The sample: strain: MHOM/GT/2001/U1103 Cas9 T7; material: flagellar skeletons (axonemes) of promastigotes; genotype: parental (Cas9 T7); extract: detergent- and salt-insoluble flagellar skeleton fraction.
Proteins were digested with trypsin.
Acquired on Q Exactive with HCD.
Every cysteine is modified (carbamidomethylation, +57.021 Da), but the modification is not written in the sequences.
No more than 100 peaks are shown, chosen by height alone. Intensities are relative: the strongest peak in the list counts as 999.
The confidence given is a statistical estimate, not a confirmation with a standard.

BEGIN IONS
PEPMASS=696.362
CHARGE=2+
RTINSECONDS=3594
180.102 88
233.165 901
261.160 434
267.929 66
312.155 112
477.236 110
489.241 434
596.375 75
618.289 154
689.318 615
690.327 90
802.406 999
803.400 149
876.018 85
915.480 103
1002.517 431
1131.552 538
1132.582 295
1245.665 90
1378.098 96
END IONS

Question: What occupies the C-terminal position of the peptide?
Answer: Arginine (R)

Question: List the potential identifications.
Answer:
#1 FLESILAEAQDR, confident

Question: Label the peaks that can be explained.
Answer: a(2) at 233.165 | b(2) at 261.160 | b(4) at 477.236 | y(4) at 489.241 | y(5) at 618.289 | y(6) at 689.318 | y(6) 13C at 690.327 | y(7) at 802.406 | y(8) at 915.480 | y(9) at 1002.517 | y(10) at 1131.552

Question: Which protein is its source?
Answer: Adenylate kinase (LMXM_13_1350, E9APF9), residues 241 to 252.

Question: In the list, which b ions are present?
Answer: b2 and b4.